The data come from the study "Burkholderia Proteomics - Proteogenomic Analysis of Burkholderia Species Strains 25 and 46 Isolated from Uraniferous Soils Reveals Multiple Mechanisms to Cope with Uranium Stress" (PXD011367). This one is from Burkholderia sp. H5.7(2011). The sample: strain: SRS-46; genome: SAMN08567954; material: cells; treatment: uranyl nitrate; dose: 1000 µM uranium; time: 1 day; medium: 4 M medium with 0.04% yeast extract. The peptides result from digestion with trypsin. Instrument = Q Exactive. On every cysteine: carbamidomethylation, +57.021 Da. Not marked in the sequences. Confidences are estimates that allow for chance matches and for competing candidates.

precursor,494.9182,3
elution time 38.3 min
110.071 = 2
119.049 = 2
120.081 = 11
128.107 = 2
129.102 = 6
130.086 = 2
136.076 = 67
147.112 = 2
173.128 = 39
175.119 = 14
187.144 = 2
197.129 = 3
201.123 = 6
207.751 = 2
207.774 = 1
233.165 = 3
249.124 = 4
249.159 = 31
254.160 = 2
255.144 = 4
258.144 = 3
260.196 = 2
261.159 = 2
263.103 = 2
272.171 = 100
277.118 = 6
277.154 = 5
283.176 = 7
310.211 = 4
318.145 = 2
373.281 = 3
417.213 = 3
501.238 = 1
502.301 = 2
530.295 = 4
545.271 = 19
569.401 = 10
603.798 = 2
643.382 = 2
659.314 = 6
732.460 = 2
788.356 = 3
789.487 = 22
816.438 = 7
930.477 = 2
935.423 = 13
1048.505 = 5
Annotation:
120.081 → imm F
136.076 → imm Y
175.119 → y1
233.165 → internal-LF-CO
249.124 → internal-FE-CO
249.159 → a2
254.160 → y2-H2O
255.144 → y2-NH3
261.159 → internal-LF
263.103 → internal-FD
272.171 → y2
277.118 → internal-FE
277.154 → b2
283.176 → internal-PGK
545.271 → internal-PGKFD
603.798 → y10++
816.438 → y7
930.477 → y8
Shortlist:
* YLFENPGKFDPR | 90%
PTMs: none; Chemical formula: C70H99N17O19; Share of listed intensity explained: 65%; Cleavages seen: 5 of 11